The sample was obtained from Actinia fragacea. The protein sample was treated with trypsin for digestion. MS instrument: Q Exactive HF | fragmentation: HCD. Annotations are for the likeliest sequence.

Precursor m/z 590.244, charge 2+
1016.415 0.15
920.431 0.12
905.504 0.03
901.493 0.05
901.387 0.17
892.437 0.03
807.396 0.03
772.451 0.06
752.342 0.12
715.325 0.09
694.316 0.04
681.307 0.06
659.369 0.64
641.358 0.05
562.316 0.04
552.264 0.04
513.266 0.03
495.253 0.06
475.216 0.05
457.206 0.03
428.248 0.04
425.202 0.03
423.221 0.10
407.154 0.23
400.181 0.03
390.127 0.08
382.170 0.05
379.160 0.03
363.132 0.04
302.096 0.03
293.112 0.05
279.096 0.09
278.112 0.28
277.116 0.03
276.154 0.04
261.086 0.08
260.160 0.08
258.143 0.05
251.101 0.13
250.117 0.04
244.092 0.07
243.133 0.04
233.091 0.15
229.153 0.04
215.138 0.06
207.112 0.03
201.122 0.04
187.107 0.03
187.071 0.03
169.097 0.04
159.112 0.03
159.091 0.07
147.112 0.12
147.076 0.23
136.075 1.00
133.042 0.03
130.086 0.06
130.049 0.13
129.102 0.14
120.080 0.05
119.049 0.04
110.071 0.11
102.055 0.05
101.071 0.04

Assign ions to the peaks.
136.075 imm Y, 901.387 y(7), 1016.415 y(8), 129.102 y(1)-H2O, 251.101 a(2), 147.112 y(1), 423.221 y(3), 715.325 y(5), 279.096 b(2), 261.086 b(2)-H2O, 130.086 y(1)-NH3, 120.080 imm F, 102.055 imm E, 258.143 y(2)-H2O, 276.154 y(2), 552.264 y(4), 302.096 int DGE

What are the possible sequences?
YDGEYEFEK - almost certain, 99%

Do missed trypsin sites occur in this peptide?
No missed sites.